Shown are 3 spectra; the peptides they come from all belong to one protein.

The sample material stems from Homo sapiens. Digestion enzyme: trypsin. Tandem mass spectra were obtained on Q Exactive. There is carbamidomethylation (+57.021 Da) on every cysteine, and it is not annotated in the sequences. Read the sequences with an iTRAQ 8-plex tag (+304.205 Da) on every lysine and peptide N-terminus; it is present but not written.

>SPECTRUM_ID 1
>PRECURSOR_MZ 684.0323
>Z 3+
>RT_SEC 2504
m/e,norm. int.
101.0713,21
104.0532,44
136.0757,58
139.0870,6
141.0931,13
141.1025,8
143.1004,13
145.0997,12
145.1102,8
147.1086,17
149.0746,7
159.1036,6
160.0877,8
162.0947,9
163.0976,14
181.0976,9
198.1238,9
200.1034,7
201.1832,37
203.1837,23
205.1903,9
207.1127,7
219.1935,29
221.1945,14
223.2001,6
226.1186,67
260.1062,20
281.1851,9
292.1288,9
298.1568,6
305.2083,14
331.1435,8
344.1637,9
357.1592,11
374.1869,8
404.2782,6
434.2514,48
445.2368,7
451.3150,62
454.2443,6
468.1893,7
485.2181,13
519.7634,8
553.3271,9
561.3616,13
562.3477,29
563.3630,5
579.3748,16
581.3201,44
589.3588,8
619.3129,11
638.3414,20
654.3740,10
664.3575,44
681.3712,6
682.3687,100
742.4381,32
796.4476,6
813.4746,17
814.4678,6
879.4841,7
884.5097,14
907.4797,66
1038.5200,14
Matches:
- EFTPQMQAAYQK - 0.99
What each peak is: 101.0713: imm(Q); 104.0532: imm(M); 136.0757: imm(Y); 198.1238: internal PQ-CO; 200.1034: internal QA; 226.1186: internal PQ; 260.1062: internal QM; 292.1288: internal YQ; 331.1435: internal MQA; 357.1592: internal PQM; 434.2514: b_1; 451.3150: y_1; 485.2181: internal PQMQ; 553.3271: a_2; 561.3616: y_2-H2O; 562.3477: y_2-NH3; 579.3748: y_2; 581.3201: b_2; 654.3740: a_3; 664.3575: b_3-H2O; 682.3687: b_3; 742.4381: y_3; 796.4476: y_4-NH3; 813.4746: y_4; 879.4841: a_5; 884.5097: y_5; 907.4797: b_5; 1038.5200: b_6

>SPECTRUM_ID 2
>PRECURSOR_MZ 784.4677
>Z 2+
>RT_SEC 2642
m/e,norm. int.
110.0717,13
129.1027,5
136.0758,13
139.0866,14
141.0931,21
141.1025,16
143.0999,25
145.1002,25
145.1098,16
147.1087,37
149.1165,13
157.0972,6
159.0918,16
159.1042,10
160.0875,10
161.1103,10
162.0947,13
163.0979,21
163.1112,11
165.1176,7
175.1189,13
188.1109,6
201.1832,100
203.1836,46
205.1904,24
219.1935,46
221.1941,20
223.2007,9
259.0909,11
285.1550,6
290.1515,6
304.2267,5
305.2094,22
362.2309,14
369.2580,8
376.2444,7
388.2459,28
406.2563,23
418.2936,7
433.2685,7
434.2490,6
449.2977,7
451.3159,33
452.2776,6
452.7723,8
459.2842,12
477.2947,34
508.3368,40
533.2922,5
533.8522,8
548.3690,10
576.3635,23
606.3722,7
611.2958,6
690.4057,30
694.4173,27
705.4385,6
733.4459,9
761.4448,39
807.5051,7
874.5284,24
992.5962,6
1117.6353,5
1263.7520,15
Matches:
- TAVNALWGK - 0.99
What each peak is: 159.0918: imm(W); 285.1550: internal AVN; 305.2094: whole tag; 406.2563: b_1; 449.2977: a_2; 451.3159: y_1; 459.2842: b_2-H2O; 477.2947: b_2; 508.3368: y_2; 548.3690: a_3; 576.3635: b_3; 690.4057: b_4; 694.4173: y_3; 733.4459: a_5; 761.4448: b_5; 807.5051: y_4; 874.5284: b_6; 1117.6353: b_8

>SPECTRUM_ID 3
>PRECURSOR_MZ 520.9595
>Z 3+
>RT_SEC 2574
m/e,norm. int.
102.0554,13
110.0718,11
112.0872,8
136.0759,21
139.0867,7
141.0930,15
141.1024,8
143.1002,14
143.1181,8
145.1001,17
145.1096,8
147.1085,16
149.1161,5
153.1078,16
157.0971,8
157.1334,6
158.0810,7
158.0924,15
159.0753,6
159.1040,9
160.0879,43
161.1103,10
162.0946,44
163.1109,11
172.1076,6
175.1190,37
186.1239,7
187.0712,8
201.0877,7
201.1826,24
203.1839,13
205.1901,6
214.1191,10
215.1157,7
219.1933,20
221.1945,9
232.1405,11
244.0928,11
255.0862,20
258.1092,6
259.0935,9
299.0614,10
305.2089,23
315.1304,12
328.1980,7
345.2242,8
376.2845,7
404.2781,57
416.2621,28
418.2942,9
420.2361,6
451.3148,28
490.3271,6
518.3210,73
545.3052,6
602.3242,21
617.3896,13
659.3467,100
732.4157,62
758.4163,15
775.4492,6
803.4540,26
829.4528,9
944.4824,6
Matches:
- VNVDAVGGEALGR - 0.99
What each peak is: 102.0554: imm(E); 112.0872: imm(R-NH3); 157.0971: internal VG; 158.0924: y_1-NH3; 159.0753: internal DA-CO; 175.1190: y_1; 186.1239: internal NV-CO; 187.0712: internal DA; 201.0877: internal EA; 214.1191: internal NV; 215.1157: y_2-NH3; 232.1405: y_2; 244.0928: internal GGE; 258.1092: internal GEA; 315.1304: internal GGEA; 328.1980: y_3-NH3; 345.2242: y_3; 376.2845: a_1; 404.2781: b_1; 416.2621: y_4; 490.3271: a_2; 518.3210: b_2; 545.3052: y_5; 602.3242: y_6; 617.3896: b_3; 659.3467: y_7; 732.4157: b_4; 758.4163: y_8; 803.4540: b_5; 829.4528: y_9; 944.4824: y_10

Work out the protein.
Hemoglobin subunit delta (HBD, P02042).

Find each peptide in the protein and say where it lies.
TAVNALWGK (10-18), VNVDAVGGEALGR (19-31), EFTPQMQAAYQK (122-133).

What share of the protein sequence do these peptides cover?
Together they cover 34 out of 147 residues (23%).